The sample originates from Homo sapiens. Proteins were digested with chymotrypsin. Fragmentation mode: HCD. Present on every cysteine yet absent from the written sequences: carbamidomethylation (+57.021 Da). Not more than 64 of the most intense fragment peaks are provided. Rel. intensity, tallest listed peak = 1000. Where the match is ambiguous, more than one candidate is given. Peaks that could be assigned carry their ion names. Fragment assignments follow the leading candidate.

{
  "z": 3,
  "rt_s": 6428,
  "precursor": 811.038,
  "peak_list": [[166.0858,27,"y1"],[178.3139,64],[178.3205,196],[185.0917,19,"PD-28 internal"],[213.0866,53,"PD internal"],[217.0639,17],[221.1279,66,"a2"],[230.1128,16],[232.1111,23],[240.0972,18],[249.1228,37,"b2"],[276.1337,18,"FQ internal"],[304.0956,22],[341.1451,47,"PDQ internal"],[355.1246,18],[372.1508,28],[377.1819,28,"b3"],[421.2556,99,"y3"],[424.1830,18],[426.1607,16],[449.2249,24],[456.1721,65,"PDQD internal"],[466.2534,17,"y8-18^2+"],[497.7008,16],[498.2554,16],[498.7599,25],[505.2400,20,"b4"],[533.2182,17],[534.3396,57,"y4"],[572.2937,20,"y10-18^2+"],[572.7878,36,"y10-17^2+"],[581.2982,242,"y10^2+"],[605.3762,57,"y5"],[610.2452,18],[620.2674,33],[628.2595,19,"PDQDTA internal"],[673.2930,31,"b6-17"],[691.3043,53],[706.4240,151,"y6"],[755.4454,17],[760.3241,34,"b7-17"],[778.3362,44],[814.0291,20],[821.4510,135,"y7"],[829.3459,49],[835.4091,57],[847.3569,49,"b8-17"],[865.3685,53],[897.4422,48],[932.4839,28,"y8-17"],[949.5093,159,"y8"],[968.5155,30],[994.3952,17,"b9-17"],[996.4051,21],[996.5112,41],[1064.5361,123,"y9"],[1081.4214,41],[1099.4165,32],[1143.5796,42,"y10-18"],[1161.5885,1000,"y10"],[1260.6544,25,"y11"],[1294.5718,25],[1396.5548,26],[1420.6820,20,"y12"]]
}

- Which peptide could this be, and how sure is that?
  TFQQNASSM(ox)CVPDQDTAIRVF (99%)

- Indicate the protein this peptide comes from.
  Immunoglobulin heavy constant mu (IGHM, P01871), residues 205 to 225 (not unique: other genes encoding it, 1).

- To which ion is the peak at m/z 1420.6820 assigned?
  At m/z 1420.6820: y12, corresponding to the last 12 residues (CVPDQDTAIRVF), charge 1+.